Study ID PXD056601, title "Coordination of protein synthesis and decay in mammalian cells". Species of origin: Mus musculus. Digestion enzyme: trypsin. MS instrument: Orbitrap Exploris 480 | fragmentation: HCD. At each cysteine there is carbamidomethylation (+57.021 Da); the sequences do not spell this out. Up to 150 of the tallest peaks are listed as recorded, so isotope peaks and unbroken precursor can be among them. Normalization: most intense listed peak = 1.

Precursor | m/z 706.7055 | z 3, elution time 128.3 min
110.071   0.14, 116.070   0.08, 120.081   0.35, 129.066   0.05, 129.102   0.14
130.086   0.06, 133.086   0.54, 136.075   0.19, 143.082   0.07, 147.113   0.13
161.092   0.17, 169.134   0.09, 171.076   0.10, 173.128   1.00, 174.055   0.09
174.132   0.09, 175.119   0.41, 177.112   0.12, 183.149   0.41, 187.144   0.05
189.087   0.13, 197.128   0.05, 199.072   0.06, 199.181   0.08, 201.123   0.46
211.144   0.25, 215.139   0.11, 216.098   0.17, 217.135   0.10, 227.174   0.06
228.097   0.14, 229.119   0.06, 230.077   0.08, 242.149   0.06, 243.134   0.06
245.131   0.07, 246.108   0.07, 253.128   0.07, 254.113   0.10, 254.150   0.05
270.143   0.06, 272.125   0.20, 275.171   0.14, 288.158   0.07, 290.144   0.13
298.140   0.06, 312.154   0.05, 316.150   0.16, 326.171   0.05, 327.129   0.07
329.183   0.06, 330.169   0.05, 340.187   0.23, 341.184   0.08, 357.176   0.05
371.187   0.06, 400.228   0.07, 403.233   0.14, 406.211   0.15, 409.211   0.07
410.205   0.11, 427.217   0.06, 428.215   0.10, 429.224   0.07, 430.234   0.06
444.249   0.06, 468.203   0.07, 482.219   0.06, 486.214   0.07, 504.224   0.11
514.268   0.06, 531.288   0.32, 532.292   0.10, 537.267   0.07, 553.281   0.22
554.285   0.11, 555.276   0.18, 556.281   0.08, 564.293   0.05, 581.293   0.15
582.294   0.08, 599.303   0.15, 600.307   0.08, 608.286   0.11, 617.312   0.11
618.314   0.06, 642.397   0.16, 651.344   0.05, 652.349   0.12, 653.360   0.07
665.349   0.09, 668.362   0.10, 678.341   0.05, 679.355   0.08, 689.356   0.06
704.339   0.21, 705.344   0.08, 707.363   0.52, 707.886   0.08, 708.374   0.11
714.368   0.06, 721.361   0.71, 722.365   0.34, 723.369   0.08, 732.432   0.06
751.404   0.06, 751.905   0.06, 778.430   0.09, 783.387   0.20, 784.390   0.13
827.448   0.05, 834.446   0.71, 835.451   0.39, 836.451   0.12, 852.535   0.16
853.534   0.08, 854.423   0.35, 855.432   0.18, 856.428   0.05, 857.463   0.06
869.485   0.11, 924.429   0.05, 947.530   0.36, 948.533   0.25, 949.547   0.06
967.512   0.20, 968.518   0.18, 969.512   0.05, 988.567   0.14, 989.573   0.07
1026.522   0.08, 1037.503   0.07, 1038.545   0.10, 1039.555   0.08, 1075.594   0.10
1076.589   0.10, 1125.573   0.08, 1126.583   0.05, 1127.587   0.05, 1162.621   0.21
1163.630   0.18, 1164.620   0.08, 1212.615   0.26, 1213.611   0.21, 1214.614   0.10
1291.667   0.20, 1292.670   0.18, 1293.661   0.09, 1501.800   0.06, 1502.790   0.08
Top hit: TSTVDLPIESQLLW[Trp->Kynurenin]QLDR
Est. probability: 0.90
Theoretical neutral mass: 2117.1004 Da | Mass error: -2.7 ppm | Intensity explained: 39% | Cleavages seen: 14 of 17 | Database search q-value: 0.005 | Protein: Heat shock 70 kDa protein 4 (Hspa4, Q571M2) | Location: 664-681 | Protein's organism: Mus musculus
Peak identities:
175.119 y1+
290.144 y2+
403.233 y3+
531.288 y4+
721.361 y5+
834.446 y6+
947.530 y7+
1075.594 y8+
1162.621 y9+
1291.667 y10+
1501.800 y12+
751.404 y12++
189.087 b2+
504.224 b5+
617.312 b6+
714.368 b7+
827.448 b8+
704.339 y5-NH3+
409.211 y6-NH3++
171.076 b2-H2O+
272.125 b3-H2O+
486.214 b5-H2O+
599.303 b6-H2O+
161.092 a2+
270.143 internal STV-H2O
288.158 internal STV
298.140 internal TVD-H2O
312.154 internal IES-H2O
316.150 internal TVD
326.171 internal DLP
329.183 internal SQL
330.169 internal IES
340.187 internal PIE
357.176 internal QLD
427.217 internal PIES
555.276 internal PIESQ
668.362 internal PIESQL
532.292 y4+ 13C
556.281 internal PIESQ 13C
600.307 b6-H2O+ 13C
618.314 b6+ 13C
705.344 y5-NH3+ 13C
722.365 y5+ 13C
723.369 y5+ 13C2
751.905 y12++ 13C
835.451 y6+ 13C
836.451 y6+ 13C2
948.533 y7+ 13C
1076.589 y8+ 13C
1163.630 y9+ 13C
1292.670 y10+ 13C